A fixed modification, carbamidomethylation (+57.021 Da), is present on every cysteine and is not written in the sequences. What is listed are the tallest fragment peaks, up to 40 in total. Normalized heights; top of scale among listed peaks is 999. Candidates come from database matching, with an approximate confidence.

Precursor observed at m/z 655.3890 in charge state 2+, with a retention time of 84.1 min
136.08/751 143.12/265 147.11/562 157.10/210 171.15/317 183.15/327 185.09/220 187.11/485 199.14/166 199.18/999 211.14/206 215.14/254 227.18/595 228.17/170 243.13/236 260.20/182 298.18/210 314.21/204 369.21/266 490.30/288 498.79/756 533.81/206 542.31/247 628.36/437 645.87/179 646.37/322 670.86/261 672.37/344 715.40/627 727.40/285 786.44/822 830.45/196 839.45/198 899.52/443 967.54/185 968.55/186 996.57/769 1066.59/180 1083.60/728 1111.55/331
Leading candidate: LISPLASPVDAVK
P(correct): 0.99
Elemental formula: C60H104N14O18 | Mass error: -1.4 ppm | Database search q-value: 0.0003 | Observed mass: 1308.763 Da | Order not fixed by the main ion series: P8-V12
Peak assignments:
199.18,a2
786.44,y8
996.57,y10
498.79,y10(2+)
1083.60,y11
715.40,y7
227.18,b2
147.11,y1
899.52,y9
628.36,y6
183.15,int(PL-28)
369.21,int(SPLA)
542.31,y11(2+)
185.09,int(SP)
157.10,int(SP-28)
298.18,int(ISP)
211.14,int(PL)
314.21,b3
1066.59,y11-17
228.17,y2-18

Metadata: The sample was obtained from Cricetulus griseus. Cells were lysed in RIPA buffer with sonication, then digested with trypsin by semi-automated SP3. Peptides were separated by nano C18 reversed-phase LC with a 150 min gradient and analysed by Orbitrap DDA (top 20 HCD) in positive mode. Recorded for this sample: strain: CHO-K1 (monoclonal antibody producing); material: cells; medium: SFM-II; treatment: 37 °C (no shift). Proteins were proteolysed with trypsin. Measured on Orbitrap Eclipse (HCD).